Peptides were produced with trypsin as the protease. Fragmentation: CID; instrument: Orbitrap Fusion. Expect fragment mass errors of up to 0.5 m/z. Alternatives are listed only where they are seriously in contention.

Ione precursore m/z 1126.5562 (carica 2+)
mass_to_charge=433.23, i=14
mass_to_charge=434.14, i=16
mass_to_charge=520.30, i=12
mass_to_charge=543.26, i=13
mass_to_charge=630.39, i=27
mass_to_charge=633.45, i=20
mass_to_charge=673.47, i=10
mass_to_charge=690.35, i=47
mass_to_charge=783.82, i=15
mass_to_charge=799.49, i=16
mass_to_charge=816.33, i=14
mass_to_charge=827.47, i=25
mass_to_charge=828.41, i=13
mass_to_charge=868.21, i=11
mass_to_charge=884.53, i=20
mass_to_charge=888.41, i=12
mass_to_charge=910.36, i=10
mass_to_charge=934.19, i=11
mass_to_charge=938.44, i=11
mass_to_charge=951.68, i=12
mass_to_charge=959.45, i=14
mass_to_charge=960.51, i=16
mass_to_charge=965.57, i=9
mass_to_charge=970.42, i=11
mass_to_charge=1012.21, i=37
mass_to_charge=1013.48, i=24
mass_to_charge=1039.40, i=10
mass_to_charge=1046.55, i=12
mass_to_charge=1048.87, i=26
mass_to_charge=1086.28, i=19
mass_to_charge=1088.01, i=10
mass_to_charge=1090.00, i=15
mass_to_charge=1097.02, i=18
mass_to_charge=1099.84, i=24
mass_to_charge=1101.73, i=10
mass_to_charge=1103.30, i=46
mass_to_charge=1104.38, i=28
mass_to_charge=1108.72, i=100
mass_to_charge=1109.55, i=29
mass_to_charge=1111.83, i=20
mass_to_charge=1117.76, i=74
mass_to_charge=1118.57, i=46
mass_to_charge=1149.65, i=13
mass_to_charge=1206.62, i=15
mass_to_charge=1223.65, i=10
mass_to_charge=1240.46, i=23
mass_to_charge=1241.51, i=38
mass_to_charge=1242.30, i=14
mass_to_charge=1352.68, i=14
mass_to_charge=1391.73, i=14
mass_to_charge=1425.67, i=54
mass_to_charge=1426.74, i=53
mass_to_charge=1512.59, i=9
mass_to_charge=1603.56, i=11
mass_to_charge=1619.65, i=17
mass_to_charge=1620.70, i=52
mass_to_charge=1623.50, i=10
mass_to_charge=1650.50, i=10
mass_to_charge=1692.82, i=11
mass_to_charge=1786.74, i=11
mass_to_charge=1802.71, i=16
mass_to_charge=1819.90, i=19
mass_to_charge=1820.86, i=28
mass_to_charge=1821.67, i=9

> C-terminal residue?
It is arginine (R).

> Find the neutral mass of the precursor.
2251.098 Da, which is the difference m/z − 1.00728 multiplied by 2.

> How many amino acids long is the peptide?
The peptide has 20 residues.

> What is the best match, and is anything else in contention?
(tmtpro)-QSLGHGQHGSGSGQSPSPSR (high, 99%)

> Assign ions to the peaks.
y5 at 543.26, y6 at 630.39, y10 at 959.45, y11 at 1046.55, y12 at 1103.30, y13 at 1240.46, y15 at 1425.67, y17 at 1619.65, y19 at 1819.90, y19++ at 910.36, b1 at 433.23, b2 at 520.30, b3 at 633.45, b4 at 690.35, b5 at 827.47, b6 at 884.53, b7 at 1012.21, b8 at 1149.65, b9 at 1206.62, b4-NH3 at 673.47, b15-NH3 at 1692.82, a5 at 799.49, precursor-H2O++ at 1117.76, b5 M+1 at 828.41, y12 M+1 at 1104.38, y15 M+1 at 1426.74

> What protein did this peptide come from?
Hornerin (HRNR, Q86YZ3), residues 992 to 1011.

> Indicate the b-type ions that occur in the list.
b1, b2, b3, b4, b5, b6, b7, b8 and b9.

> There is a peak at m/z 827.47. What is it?
Ion b5 is the peak at m/z 827.47: the first 5 residues (QSLGH), charge 1+.